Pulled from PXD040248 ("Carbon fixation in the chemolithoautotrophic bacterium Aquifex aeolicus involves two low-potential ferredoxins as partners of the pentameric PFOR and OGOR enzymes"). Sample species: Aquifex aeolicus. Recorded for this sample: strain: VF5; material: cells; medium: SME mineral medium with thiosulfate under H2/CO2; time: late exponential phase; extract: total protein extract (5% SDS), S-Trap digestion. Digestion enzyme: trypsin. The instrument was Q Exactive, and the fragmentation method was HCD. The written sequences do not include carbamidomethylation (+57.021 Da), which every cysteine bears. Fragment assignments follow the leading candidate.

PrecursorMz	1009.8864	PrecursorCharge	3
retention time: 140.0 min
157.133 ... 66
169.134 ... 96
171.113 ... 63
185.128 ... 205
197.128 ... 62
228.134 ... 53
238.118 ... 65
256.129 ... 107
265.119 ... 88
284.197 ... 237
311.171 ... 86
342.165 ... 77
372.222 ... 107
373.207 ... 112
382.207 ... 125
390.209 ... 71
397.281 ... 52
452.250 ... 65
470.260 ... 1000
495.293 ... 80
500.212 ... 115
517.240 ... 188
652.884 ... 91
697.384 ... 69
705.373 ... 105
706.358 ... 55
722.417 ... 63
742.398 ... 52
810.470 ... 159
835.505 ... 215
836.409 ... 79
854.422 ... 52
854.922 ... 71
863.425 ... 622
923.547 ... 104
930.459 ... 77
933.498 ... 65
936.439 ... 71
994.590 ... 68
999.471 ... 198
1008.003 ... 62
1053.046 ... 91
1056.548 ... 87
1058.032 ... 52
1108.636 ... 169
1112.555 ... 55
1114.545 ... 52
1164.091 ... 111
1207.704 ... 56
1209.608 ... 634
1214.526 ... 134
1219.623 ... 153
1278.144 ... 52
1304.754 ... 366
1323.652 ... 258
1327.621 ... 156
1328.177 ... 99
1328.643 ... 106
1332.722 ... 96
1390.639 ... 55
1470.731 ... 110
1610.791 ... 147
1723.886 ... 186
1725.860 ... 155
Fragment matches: 157.133 a2, 169.134 int(PV-28), 171.113 int(AV), 185.128 b2, 197.128 int(PV), 228.134 int(LN), 284.197 b3, 311.171 int(PVN), 373.207 y3, 382.207 int(PVNA), 397.281 b4, 452.250 y4-18, 470.260 y4, 495.293 int(PVNAI), 652.884 y12^2+, 697.384 y6, 742.398 b7, 810.470 y7, 923.547 y8, 994.590 y9, 1053.046 b19^2+, 1056.548 b10, 1108.636 y10, 1207.704 y11, 1219.623 b11, 1304.754 y12, 1332.722 b12, 1610.791 b14, 1723.886 b15
First choice: IAVITEDGKEYIYDLPVNAILNIPPEK
Posterior probability: 90%
Elemental formula: C140H223N31O43
Theoretical neutral mass: 3026.6216 Da
Error: +5.2 ppm
Cleavages seen: 17 of 26
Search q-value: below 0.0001
Observed mass: 3026.637 Da
Stretches of unproven order: I1-A2, T5-D7, G8-E10, Y13-D14, N22-I23, P25-K27
Probably mixed in: EYPGTFNPIYMMAISGAR/2 at m/z 1009.48, with 390.209 y4, 705.373 y7, 836.409 y8, 999.471 y9, 1112.555 y10, 1209.608 y11, 1323.652 y12, 1470.731 y13